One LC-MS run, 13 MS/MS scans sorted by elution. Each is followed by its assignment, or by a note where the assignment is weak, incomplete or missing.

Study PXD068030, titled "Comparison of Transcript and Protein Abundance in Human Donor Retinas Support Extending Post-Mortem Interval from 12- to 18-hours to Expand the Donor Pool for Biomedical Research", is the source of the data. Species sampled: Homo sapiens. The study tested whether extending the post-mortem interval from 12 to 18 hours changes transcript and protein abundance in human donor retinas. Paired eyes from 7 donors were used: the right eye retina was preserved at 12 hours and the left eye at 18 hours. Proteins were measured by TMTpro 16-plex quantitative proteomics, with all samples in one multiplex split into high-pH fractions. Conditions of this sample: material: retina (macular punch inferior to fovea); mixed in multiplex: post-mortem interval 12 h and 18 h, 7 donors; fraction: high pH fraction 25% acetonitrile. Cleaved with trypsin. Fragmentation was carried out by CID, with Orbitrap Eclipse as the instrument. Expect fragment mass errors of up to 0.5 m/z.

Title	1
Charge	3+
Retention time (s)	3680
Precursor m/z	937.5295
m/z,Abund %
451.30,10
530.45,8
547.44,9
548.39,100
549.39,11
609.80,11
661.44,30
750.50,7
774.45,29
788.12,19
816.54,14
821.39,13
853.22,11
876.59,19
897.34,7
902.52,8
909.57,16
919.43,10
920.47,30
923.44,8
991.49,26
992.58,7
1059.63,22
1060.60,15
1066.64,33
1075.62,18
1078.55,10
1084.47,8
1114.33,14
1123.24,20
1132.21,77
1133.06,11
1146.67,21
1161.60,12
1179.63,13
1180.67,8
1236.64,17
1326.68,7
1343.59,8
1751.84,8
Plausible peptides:
1. [TMTpro]-TTTAAAVASTGPSSR[Deamidated]SPSTLLPK[TMTpro] (good, 90%)
Peak identities: [(548.39, "y2"), (1132.21, "b21 2+"), (1066.64, "y19 2+"), (661.44, "y3"), (920.47, "b7"), (774.45, "y4"), (991.49, "b8"), (1059.63, "y7"), (1146.67, "y8"), (1123.24, "b21-H2O 2+"), (876.59, "b16 2+"), (788.12, "y12 2+"), (1075.62, "b20 2+"), (1236.64, "b11"), (816.54, "y13 2+"), (821.39, "b6"), (1179.63, "b10"), (1161.60, "b10-H2O"), (609.80, "b11-H2O 2+"), (549.39, "y2 iso1"), (1078.55, "b9"), (451.30, "y1"), (1751.84, "b16"), (902.52, "b7-H2O"), (750.50, "b5"), (992.58, "b8 iso1")]

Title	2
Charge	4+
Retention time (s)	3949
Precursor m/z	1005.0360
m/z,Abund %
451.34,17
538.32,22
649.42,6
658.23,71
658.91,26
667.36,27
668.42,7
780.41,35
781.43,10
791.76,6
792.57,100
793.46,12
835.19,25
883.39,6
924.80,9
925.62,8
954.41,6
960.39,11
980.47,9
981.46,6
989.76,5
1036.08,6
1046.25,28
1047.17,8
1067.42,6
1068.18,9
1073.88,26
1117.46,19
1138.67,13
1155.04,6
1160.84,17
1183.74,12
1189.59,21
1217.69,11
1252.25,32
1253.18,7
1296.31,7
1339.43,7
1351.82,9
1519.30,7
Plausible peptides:
1. [TMTpro]-TGQEYK[TMTpro]PGNPPAEIGQNISSN[Deamidated]SSASILESK[TMTpro] (speculative, 35%)
2. [TMTpro]-TGQEYK[TMTpro]PGNPPAEIGQN[Deamidated]ISSNSSASILESK[TMTpro] (speculative, 30%)
3. [TMTpro]-TGQEYK[TMTpro]PGN[Deamidated]PPAEIGQNISSNSSASILESK[TMTpro] (speculative, 5%)
4. [TMTpro]-TGQEYK[TMTpro]PGNPPAEIGQ[Deamidated]NISSNSSASILESK[TMTpro] (speculative, 5%)
Same sequence; the site is what is uncertain.
Peak identities (first sequence): [(792.57, "b9 2+"), (658.23, "b6 2+"), (780.41, "y4"), (1252.25, "b18 2+"), (1046.25, "b14 2+"), (667.36, "y3"), (538.32, "y2"), (451.34, "y1"), (1138.67, "y8"), (1217.69, "y21 2+"), (781.43, "y4 iso1"), (1351.82, "y24 2+"), (980.47, "y6"), (1339.43, "b20 2+"), (668.42, "y3 iso1"), (1519.30, "b24 2+"), (649.42, "y3-H2O"), (883.39, "b5"), (981.46, "y6 iso1"), (989.76, "b13 2+")]

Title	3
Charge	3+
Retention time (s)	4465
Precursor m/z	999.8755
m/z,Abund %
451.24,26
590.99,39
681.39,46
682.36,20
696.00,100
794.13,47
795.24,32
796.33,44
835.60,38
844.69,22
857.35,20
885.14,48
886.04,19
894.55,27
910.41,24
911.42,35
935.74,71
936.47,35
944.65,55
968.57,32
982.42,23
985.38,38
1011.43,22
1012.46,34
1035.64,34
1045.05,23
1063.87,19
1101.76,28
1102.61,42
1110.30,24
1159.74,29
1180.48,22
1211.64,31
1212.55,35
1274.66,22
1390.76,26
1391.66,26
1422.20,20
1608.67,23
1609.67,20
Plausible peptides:
1. [TMTpro]-EIYFHGEPIPVTVTVTNN[Deamidated]TEK[TMTpro] (fair, 70%)
2. [TMTpro]-EIYFHGEPIPVTVTVTN[Deamidated]NTEK[TMTpro] (speculative, 25%)
Same sequence; the site is what is uncertain.
Peak identities (first sequence): [(696.00, "b9 2+"), (935.74, "b14-H2O 2+"), (944.65, "b14 2+"), (885.14, "b13-H2O 2+"), (794.13, "b11 2+"), (681.39, "y3"), (796.33, "y4"), (590.99, "b7 2+"), (835.60, "b12-H2O 2+"), (1035.64, "b16-H2O 2+"), (1211.64, "y8"), (1101.76, "b17 2+"), (451.24, "y1"), (1390.76, "b9"), (1391.66, "b9 iso1"), (910.41, "y5"), (1045.05, "b16 2+"), (1180.48, "b7"), (844.69, "b12 2+"), (1011.43, "y6"), (857.35, "b4")]

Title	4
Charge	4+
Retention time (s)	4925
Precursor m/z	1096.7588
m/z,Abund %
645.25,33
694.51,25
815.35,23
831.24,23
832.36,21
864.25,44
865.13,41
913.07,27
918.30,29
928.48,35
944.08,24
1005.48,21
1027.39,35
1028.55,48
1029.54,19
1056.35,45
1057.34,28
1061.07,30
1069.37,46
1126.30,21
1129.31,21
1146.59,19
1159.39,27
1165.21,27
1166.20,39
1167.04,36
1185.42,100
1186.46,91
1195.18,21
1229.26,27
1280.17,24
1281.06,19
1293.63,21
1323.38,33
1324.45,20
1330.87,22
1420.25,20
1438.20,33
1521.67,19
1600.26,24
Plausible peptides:
1. [TMTpro]-MYTDIQEPM[Oxidation]LNAAQEQFGGNPFASVGSSSSSGEGTQPSR picked at isotope +1 (good, 85%)
Peak identities: [(1185.42, "b7"), (1186.46, "b7 iso1"), (1056.35, "b6"), (864.25, "y18 2+ or b12 2+"), (1027.39, "y22 2+"), (928.48, "b5"), (645.25, "y6"), (1323.38, "y14"), (918.30, "y9"), (1057.34, "b6 iso1"), (913.07, "y19 2+"), (1229.26, "y25 2+"), (1280.17, "b20 2+"), (815.35, "b4"), (831.24, "y8"), (1005.48, "y10"), (1324.45, "y14 iso1"), (1521.67, "b25-H2O 2+")]

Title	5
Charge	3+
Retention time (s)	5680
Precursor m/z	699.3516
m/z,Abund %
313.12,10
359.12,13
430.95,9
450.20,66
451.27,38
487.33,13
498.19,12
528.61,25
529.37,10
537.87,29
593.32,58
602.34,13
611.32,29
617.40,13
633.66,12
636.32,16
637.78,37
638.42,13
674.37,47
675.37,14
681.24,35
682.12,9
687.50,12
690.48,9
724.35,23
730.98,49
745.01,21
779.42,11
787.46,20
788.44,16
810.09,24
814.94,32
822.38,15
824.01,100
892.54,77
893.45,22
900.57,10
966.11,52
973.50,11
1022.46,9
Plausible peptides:
1. [TMTpro]-ALGAQDLTEAEGWHFF (firm, 99%)
Peak identities: [(824.01, "b13 2+"), (892.54, "b14 2+"), (450.20, "y3"), (593.32, "b9-H2O 2+"), (966.11, "b15 2+"), (730.98, "b12 2+"), (637.78, "b10 2+"), (814.94, "b13-H2O 2+"), (537.87, "b8 2+"), (893.45, "y7"), (636.32, "y4"), (822.38, "y6"), (617.40, "b4"), (602.34, "b9 2+"), (973.50, "b7"), (313.12, "y2"), (430.95, "b6 2+"), (1022.46, "y8")]

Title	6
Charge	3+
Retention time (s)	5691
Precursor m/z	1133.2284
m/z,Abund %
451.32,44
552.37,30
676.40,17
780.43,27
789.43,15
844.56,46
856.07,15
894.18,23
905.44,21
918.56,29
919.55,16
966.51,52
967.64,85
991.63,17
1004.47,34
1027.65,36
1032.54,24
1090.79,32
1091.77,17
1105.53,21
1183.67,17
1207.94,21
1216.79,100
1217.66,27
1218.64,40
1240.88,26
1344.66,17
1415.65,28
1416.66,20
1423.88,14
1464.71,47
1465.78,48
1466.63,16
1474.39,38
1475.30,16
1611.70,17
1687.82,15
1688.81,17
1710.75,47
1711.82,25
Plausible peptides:
1. [TMTpro]-EEILENWN[Deamidated]MFVGSQATNYGEDLTK[TMTpro] (good, 95%)
Peak identities: [(1216.79, "b18 2+"), (967.64, "y15 2+"), (966.51, "y6"), (1710.75, "b11"), (1464.71, "b9"), (844.56, "y13 2+"), (451.32, "y1"), (1218.64, "b7"), (1474.39, "b23 2+"), (1027.65, "b15 2+"), (1090.79, "y17 2+"), (552.37, "y2"), (918.56, "b5"), (1415.65, "y10"), (780.43, "y4"), (1240.88, "y19 2+"), (1711.82, "b11 iso1"), (1032.54, "b6"), (894.18, "y14 2+"), (1416.66, "y10 iso1"), (1688.81, "y13 iso1"), (1344.66, "y9"), (676.40, "b3"), (1183.67, "y18 2+"), (1611.70, "b10"), (919.55, "b5 iso1"), (789.43, "b4"), (1687.82, "y13"), (856.07, "b11 2+"), (1423.88, "b22 2+")]

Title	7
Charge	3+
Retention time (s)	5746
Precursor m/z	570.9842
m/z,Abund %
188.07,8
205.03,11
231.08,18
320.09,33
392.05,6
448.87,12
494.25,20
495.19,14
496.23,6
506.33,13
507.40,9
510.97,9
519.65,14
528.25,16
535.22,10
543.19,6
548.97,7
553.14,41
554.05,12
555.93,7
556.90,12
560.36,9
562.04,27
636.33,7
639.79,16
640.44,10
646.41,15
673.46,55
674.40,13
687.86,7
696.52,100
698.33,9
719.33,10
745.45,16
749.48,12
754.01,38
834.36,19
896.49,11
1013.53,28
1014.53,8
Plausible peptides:
1. [TMTpro]-LAALPENPPAIDW (good, 90%)
Peak identities: [(696.52, "b11 2+"), (673.46, "b4"), (754.01, "b12 2+"), (320.09, "y2"), (1013.53, "b7"), (639.79, "b10 2+"), (674.40, "b4 iso1"), (205.03, "y1"), (698.33, "y6"), (560.36, "b3"), (1014.53, "b7 iso1"), (555.93, "b8 2+")]

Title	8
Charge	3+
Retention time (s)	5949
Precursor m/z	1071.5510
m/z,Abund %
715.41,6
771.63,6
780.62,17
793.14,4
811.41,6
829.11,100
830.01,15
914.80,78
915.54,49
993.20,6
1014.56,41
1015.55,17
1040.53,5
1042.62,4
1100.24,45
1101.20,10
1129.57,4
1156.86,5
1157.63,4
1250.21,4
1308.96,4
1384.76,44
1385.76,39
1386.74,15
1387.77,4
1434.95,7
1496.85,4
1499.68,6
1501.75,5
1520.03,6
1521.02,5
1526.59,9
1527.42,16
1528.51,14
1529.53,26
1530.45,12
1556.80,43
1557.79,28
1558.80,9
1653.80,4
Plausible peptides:
1. [TMTpro]-YETLFQALDRN[Deamidated]GDGVVDIGELQEGLR (good, 95%)
Peak identities: [(829.11, "b11 2+"), (914.80, "y17 2+ or b13 2+"), (1100.24, "b17 2+"), (1384.76, "y13"), (1556.80, "y15"), (1014.56, "y9"), (1557.79, "y15 iso1"), (1015.55, "y9 iso1"), (1434.95, "b23 2+"), (771.63, "b10 2+"), (993.20, "b15 2+"), (1499.68, "y14"), (715.41, "y6"), (811.41, "b4"), (1520.03, "b25 2+"), (1156.86, "b18 2+"), (1653.80, "y16-H2O"), (1129.57, "y10"), (1042.62, "b16 2+"), (1157.63, "b7"), (1308.96, "y24 2+")]

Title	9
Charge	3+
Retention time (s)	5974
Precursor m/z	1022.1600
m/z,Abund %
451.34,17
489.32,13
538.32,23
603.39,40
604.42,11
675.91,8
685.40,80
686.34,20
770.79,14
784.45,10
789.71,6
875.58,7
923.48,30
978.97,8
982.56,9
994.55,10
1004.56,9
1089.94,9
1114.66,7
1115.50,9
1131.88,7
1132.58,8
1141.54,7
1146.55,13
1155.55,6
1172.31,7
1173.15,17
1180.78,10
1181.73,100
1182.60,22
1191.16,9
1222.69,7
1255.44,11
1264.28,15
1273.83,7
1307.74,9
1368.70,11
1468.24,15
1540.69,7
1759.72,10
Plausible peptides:
1. [TMTpro]-AINPC[Trioxidation]SDTTMTAEEFTDTVFSK[TMTpro] (speculative, 35%)
Peak identities: [(1181.73, "b19-H2O 2+"), (685.40, "y3"), (603.39, "b3"), (538.32, "y2"), (686.34, "y3 iso1"), (451.34, "y1"), (1264.28, "b20 2+"), (770.79, "b12-H2O 2+"), (489.32, "b2"), (1255.44, "b9 or b20-H2O 2+"), (604.42, "b3 iso1"), (784.45, "y4"), (1307.74, "b21 2+"), (982.56, "b15 2+ or y6-H2O"), (1222.69, "y19-H2O 2+"), (1131.88, "b18-H2O 2+"), (1540.69, "b12-H2O"), (789.71, "y11 2+")]

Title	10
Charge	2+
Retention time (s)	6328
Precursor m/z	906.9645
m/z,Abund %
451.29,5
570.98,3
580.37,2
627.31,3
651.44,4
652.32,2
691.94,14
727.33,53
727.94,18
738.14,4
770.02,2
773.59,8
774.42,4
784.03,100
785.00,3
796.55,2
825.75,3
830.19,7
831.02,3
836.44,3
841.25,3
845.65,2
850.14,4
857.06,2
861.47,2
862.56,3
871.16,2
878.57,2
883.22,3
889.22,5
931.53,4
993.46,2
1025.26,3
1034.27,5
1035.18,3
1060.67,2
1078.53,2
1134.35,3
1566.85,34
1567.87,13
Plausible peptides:
1. [TMTpro]-GTEAAGAMFLEAIPM (tentative, 60%)
Peak identities: [(1566.85, "b13"), (1567.87, "b13 iso1"), (773.59, "b6-H2O"), (774.42, "b6-H2O iso1"), (862.56, "b7"), (993.46, "b8")]

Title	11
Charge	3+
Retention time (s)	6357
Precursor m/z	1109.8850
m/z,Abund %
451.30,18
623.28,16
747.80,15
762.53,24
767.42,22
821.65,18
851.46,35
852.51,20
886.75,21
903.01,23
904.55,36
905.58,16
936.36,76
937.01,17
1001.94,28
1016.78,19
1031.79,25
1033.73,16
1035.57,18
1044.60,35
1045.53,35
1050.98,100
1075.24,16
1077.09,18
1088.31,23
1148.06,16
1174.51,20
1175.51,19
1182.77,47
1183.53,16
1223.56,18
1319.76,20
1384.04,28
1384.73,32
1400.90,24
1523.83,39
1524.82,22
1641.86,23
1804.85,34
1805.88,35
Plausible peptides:
1. [TMTpro]-LM[Oxidation]SDPDSSIIDFYPEDFAIDLN[Deamidated]GK[TMTpro] (good, 85%)
Peak identities: [(1182.77, "y8 or b18 2+"), (1523.83, "y11"), (851.46, "y5"), (1805.88, "b13 iso1"), (1804.85, "b13"), (1031.79, "y15 2+"), (762.53, "y11 2+"), (903.01, "b13 2+"), (1641.86, "b12"), (1088.31, "y16 2+"), (1524.82, "y11 iso1"), (767.42, "b4"), (852.51, "y5 iso1"), (1035.57, "y7"), (451.30, "y1"), (1223.56, "y19-H2O 2+"), (821.65, "b12 2+"), (623.28, "y3")]

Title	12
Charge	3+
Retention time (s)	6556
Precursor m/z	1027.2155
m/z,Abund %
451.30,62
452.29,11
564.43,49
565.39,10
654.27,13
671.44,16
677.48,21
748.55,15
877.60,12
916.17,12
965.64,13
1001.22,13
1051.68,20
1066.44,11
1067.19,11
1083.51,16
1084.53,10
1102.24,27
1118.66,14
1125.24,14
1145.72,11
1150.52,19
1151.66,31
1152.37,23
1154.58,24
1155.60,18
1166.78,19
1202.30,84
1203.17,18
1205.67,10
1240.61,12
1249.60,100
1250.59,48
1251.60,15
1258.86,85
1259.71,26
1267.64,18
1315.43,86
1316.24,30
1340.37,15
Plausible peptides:
1. [TMTpro]-N[Deamidated]AIDDGC[Carbamidomethyl]VVPGAGAVEVAMAEALIK[TMTpro] (fair, 80%)
Peak identities: [(1249.60, "b9 or y9"), (1315.43, "b24 2+"), (1258.86, "b23 2+"), (1202.30, "b22 2+"), (451.30, "y1"), (564.43, "y2"), (1102.24, "b20 2+"), (677.48, "y3"), (1150.52, "b8"), (1166.78, "b21 2+"), (748.55, "y4"), (965.64, "b17 2+ or y17 2+"), (1001.22, "b18 2+"), (877.60, "y5"), (916.17, "y16 2+ or b16 2+"), (1066.44, "b19 2+"), (452.29, "y1 iso1"), (565.39, "y2 iso1")]

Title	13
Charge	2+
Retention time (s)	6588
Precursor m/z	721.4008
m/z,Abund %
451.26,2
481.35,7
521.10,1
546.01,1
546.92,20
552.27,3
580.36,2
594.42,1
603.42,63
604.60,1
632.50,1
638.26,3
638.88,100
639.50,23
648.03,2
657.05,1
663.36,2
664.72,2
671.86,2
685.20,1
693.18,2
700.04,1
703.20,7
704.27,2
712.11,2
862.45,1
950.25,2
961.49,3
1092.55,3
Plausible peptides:
1. [TMTpro]-TLLEAEMLAF (good, 85%)
Peak identities: [(481.35, "y4"), (961.49, "b6"), (1092.55, "b7")]